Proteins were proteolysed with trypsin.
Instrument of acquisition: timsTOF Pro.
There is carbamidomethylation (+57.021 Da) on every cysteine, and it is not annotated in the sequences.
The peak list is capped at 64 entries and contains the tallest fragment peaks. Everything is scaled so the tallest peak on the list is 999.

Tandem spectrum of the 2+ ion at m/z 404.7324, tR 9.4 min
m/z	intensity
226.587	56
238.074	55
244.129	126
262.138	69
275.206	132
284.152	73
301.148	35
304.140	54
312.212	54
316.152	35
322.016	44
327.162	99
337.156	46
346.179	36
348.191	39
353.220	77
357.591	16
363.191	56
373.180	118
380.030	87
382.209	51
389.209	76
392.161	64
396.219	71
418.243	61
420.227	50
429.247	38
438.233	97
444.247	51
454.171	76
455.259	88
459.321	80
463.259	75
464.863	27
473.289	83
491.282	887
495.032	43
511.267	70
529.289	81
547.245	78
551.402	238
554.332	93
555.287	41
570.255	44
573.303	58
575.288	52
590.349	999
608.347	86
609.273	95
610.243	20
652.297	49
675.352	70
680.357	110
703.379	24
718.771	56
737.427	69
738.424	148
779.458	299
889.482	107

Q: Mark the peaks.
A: y2 275.206, internal-VTD 316.152, internal-FVT 348.191, precursor-NH3++ 396.219, internal-VTDK 444.247, y4 491.282, y5 590.349, y6 737.427

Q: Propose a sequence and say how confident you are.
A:
- AFVTDKK, good

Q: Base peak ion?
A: m/z 590.349 is due to y5, that is, the last 5 residues (VTDKK), charge 1+.

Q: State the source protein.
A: Pyridine nucleotide-disulfide oxidoreductase (BKM63_03980, A0A1J7CUS1), residues 27 to 33 (other genes whose proteins hold it: 1).

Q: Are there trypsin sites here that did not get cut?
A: 1, on the C-terminal side of K6.

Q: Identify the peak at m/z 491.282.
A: At m/z 491.282 the ion is y4, which denotes the last 4 residues (TDKK), charge 1+.